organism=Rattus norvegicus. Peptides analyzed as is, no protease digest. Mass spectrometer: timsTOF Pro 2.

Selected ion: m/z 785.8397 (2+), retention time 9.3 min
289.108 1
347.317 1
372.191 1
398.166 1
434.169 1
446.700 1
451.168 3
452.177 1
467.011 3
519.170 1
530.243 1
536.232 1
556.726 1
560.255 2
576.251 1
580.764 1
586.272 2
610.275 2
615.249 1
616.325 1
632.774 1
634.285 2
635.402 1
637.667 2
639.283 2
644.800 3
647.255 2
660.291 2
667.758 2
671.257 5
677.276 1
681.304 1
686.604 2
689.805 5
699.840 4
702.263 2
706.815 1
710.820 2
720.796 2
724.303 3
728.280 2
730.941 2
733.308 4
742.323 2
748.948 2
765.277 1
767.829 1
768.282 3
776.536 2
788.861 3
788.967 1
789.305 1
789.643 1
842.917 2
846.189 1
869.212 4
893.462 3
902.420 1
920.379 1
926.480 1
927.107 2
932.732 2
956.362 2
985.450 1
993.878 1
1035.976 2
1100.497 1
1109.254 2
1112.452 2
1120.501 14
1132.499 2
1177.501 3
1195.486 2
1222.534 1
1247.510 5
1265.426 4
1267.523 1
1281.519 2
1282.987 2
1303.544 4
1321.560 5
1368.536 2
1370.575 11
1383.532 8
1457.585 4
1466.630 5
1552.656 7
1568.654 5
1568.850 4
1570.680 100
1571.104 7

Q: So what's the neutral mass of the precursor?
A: 1569.665 Da, where the mass equals 2 times (m/z − 1.00728).

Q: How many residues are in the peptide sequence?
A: Number of residues: 20.

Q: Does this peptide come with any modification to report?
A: No reportable modification.

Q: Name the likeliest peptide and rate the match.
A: {"ISGGGSRGGGGGGYGSGGSS": "very high"}

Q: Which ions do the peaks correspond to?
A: 289.108 [y4-H2O], 372.191 [b5], 451.168 [y6], 452.177 [y6 13C], 556.726 [y14^2], 580.764 [b15-NH3^2], 632.774 [b16^2], 671.257 [y8], 677.276 [y18-NH3^2], 681.304 [b18-NH3^2], 689.805 [b18^2], 720.796 [y19-NH3^2], 724.303 [b19-H2O^2], 728.280 [y9], 733.308 [b19^2], 956.362 [y13], 1112.452 [y14], 1120.501 [b14], 1177.501 [b15], 1247.510 [b16-NH3], 1303.544 [b17-H2O], 1321.560 [b17], 1370.575 [y18], 1457.585 [y19], 1570.680 [precursor]

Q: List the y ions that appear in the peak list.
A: y6, y8, y9, y13, y14, y18 and y19.

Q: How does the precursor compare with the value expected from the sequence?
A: theoretical_mz=785.8457; error=-7.6 ppm.

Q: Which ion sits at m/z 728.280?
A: The signal at m/z 728.280 is annotated y9: the last 9 residues (GGYGSGGSS), charge 1+.

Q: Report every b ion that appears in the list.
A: b5, b14, b15, b16, b17, b18 and b19.